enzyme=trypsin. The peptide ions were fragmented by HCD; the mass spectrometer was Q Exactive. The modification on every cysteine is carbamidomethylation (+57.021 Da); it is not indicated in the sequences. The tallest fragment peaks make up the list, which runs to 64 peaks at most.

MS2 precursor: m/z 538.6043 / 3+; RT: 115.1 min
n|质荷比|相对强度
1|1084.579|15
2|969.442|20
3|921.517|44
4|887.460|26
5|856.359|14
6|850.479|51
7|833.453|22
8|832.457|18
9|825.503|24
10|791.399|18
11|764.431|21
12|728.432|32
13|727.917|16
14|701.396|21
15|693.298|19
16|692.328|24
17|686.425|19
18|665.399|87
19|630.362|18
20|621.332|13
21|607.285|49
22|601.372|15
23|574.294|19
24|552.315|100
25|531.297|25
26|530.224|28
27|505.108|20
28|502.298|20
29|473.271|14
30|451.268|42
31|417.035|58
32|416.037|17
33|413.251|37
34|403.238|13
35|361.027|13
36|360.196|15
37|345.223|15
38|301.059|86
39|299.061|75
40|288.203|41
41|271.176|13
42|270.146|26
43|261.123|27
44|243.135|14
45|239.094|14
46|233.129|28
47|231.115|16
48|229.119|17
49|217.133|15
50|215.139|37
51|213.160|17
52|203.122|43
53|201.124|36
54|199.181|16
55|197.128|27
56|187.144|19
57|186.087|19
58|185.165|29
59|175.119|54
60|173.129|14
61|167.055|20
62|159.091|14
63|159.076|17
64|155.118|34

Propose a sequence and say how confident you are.
VMSDPYAGQLTYIR
Assignment confidence: near certain, 99%

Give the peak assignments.
mz,ion
175.119,y(1)
203.122,a(2)
231.115,b(2)
271.176,y(2)-NH3
288.203,y(2)
451.268,y(3)
530.224,b(5)
552.315,y(4)
665.399,y(5)
693.298,b(6)
833.453,y(7)-NH3
850.479,y(7)
921.517,y(8)
1084.579,y(9)